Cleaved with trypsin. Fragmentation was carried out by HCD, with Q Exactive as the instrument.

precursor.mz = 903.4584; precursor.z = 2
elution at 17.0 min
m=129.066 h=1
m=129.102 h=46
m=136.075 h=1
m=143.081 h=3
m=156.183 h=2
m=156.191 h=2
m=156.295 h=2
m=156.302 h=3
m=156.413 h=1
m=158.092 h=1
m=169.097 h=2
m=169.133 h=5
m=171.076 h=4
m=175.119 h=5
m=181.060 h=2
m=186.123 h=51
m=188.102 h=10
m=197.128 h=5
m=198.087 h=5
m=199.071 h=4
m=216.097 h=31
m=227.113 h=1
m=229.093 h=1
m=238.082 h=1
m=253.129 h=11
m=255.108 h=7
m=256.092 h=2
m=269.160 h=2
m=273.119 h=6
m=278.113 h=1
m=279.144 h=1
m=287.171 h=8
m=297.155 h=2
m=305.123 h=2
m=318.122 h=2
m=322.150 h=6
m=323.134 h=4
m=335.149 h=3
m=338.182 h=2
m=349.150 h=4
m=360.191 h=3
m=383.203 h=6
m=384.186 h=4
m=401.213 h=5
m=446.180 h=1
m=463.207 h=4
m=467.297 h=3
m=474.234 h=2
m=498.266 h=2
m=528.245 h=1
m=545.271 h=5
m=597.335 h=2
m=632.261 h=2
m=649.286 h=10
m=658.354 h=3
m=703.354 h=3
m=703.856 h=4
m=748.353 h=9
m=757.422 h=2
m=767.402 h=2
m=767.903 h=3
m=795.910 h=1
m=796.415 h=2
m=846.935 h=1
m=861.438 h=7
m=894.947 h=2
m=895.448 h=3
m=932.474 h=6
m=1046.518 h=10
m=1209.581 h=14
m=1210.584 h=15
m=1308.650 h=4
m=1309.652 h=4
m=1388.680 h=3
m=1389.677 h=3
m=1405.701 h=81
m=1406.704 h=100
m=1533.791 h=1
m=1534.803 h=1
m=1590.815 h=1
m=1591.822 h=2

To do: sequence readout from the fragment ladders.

The precursor m/z of 903.4584 at charge 2+ translates to a neutral mass of 1804.902 Da.

y ions, from the C-terminus, starting at water plus a proton (19.018):
y1 175.119: +156.101 = R
y2 335.149: +160.030 = C(+57.02)
y3 463.207: +128.058 = Q
y4 649.286: +186.079 = W
y5 748.353: +99.067 = V
y6 861.438: +113.085 = L/I
y7 932.474: +71.036 = A
y8 1046.518: +114.044 = N
y9 1209.581: +163.063 = Y
y10 1308.650: +99.069 = V
y11 1405.701: +97.051 = P
y12 1533.791: +128.090 = K
y13 1590.815: +57.024 = G
Last y -> MH+ (whole peptide): 215.09 = possibly N + T, or Q + S (order not shown)

b ladder, starting at 1.007 for a proton, read from the N-terminus:
b2 216.097: +215.090 = possibly N + T, or Q + S (order not shown)
b3 273.119: +57.022 = G
b4 401.213: +128.094 = K
b5 498.266: +97.053 = P
b6 597.335: +99.069 = V

Partial sequence: <215.090>GKPVYNALVWQC[Carbamidomethyl]R. Read L as L or I.

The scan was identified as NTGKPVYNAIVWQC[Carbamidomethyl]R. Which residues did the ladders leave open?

215.090 = NT (calculated 215.091)
Peptide mass: 1804.904 Da (calculated).

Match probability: 99%
Peak identities: 175.119 is y1, 335.149 is y2, 463.207 is y3, 649.286 is y4, 748.353 is y5, 861.438 is y6, 932.474 is y7, 1046.518 is y8, 1209.581 is y9, 1308.650 is y10, 1405.701 is y11, 703.354 is y11²⁺, 1533.791 is y12, 767.402 is y12²⁺, 1590.815 is y13, 795.910 is y13²⁺, 216.097 is b2, 273.119 is b3, 401.213 is b4, 498.266 is b5, 597.335 is b6, 158.092 is y1-NH3, 318.122 is y2-NH3, 446.180 is y3-NH3, 632.261 is y4-NH3, 1388.680 is y11-NH3, 198.087 is b2-H2O, 199.071 is b2-NH3, 255.108 is b3-H2O, 256.092 is b3-NH3, 383.203 is b4-H2O, 384.186 is b4-NH3, 188.102 is a2, 894.947 is parent-NH3²⁺, 169.133 is internal PV-CO, 186.123 is internal GK, 197.128 is internal PV, 269.160 is internal TGK-H2O, 278.113 is internal YN, 287.171 is internal TGK, 349.150 is internal YNA, 360.191 is internal PVY, 474.234 is internal PVYN, 545.271 is internal PVYNA, 658.354 is internal PVYNAI, 136.075 is immonium Y, 703.856 is y11²⁺ M+1, 796.415 is y13²⁺ M+1, 895.448 is parent-NH3²⁺ M+1, 1210.584 is y9 M+1, 1309.652 is y10 M+1, 1389.677 is y11-NH3 M+1, 1406.704 is y11 M+1, 1534.803 is y12 M+1, 1591.822 is y13 M+1